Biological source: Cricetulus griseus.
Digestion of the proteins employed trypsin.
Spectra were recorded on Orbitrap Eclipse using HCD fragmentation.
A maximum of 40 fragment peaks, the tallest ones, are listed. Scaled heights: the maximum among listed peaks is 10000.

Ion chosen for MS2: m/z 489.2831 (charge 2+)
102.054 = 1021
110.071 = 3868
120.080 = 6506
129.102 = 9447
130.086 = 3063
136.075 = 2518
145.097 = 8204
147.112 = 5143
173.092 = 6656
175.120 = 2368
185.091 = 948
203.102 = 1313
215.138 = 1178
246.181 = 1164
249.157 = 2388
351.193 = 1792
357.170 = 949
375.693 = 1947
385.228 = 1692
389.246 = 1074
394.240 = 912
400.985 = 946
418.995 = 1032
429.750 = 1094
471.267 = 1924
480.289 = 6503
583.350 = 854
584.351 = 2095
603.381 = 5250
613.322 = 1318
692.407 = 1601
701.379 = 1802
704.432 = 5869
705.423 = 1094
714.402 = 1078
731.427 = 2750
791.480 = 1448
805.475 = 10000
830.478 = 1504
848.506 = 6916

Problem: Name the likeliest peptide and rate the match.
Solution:
- TATTLTTLR	99%

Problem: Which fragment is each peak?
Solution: 145.10 -> a2, 173.09 -> b2, 175.12 -> y1, 185.09 -> internal TT-H2O, 203.10 -> internal TT, 215.14 -> internal TL, 357.17 -> b4-H2O, 389.25 -> y3, 394.24 -> y7-H2O++, 429.75 -> y8-H2O++, 480.29 -> precursor-H2O++, 603.38 -> y5, 704.43 -> y6, 805.48 -> y7

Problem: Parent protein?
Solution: Uncharacterized protein LOC118238197 (LOC118238197, A0A9J7K0H3), residues 407 to 415; it is shared, with other genes numbering 2.

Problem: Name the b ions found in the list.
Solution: b2.